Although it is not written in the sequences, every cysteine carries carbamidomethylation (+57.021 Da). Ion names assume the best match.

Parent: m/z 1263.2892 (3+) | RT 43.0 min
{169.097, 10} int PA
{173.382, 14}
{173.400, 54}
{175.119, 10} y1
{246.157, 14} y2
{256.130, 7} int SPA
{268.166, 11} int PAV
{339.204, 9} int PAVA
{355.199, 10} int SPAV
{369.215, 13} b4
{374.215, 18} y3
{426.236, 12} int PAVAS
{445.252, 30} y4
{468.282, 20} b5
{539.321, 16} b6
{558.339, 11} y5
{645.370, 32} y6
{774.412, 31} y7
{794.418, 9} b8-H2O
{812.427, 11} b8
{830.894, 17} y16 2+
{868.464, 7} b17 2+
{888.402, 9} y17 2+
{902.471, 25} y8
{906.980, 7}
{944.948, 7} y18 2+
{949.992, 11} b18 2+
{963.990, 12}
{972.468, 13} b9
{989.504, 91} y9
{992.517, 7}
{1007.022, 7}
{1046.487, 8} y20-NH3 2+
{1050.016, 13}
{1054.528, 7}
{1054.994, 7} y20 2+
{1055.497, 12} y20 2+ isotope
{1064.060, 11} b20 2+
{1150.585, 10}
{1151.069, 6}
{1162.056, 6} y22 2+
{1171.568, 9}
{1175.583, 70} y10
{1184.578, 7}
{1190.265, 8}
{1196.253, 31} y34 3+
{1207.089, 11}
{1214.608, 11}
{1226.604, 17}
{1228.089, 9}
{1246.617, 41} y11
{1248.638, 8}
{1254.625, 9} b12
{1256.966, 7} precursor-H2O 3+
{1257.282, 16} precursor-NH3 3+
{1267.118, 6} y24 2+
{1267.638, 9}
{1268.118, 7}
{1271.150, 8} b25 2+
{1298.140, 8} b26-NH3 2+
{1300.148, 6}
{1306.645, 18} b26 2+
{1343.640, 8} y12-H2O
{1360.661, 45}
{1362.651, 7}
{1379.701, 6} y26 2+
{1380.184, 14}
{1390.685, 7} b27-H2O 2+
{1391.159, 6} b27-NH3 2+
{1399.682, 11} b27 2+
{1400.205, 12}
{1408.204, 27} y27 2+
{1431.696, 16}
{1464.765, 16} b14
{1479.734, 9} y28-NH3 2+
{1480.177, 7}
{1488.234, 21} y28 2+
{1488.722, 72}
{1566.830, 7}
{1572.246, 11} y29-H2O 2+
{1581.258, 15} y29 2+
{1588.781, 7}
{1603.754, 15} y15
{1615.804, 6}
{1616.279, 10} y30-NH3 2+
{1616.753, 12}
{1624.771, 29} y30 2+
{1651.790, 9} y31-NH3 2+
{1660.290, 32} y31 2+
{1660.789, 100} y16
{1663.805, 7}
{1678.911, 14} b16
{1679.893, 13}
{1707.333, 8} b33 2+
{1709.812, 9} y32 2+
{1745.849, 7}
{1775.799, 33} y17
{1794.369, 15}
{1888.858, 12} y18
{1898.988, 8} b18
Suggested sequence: ISPAVASWCGPKPITLGYLDGNGAN(deam)AWSQESLAQAR via the M+1 peak
Estimated confidence: highly likely
PTMs: deamidation on N25
Molecular formula: C167H256N46O53S
Bonds covered: 27 of 35
Protein: Periplasmic binding protein domain-containing protein (FEAC_28220, A0A0D8FQN3)
Organism: Ferrimicrobium acidiphilum
Neutral mass: 3786.846 Da (M+1 peak)
Residues the ladder does not order: I1-S2, P3-A4, P11-K12, P13-I14, T15-L16, N22-N25

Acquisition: Material from Ferrimicrobium acidiphilum DSM 19497 was analysed. Proteins were proteolysed with trypsin. Instrument: Orbitrap Fusion (fragmentation by HCD).